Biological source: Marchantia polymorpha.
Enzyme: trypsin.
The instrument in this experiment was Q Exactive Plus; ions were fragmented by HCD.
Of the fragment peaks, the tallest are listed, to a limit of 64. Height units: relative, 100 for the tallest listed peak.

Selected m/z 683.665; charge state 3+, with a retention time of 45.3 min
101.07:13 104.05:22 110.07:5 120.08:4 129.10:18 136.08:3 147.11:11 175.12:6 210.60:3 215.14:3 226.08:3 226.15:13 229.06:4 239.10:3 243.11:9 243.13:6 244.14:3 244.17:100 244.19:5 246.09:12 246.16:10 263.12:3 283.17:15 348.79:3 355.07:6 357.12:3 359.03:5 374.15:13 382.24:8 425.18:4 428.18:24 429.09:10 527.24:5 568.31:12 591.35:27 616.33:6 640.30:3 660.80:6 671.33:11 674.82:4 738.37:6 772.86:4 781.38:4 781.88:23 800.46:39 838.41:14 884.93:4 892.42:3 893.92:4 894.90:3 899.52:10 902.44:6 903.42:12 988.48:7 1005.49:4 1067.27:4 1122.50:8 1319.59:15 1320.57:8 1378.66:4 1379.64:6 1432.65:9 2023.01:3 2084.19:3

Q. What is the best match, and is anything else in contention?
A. MNQLSEDARPHVPSGADPK - 0.99

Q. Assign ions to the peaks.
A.
ion	m/z
y1	147.11
y2	244.17
y7	671.33
y12++	616.33
y16++	838.41
y17++	902.44
b2	246.09
b3	374.15
b11++	640.30
b12	1378.66
b13++	738.37
b14++	781.88
b17++	903.42
y1-H2O	129.10
y2-H2O	226.15
b2-NH3	229.06
b3-NH3	357.12
b14-H2O++	772.86
b17-NH3++	894.90
internal NQ	243.11
internal PSGAD	428.18
Imm-Q	101.07
Imm-M	104.05
Imm-H	110.07

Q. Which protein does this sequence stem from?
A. Fe2OG dioxygenase domain-containing protein (AXG93_154s1940, A0A176VIL6), residues 432 to 450 (not unique: other genes encoding it, 1).

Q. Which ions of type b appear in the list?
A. b2, b3, b11, b12, b13, b14 and b17.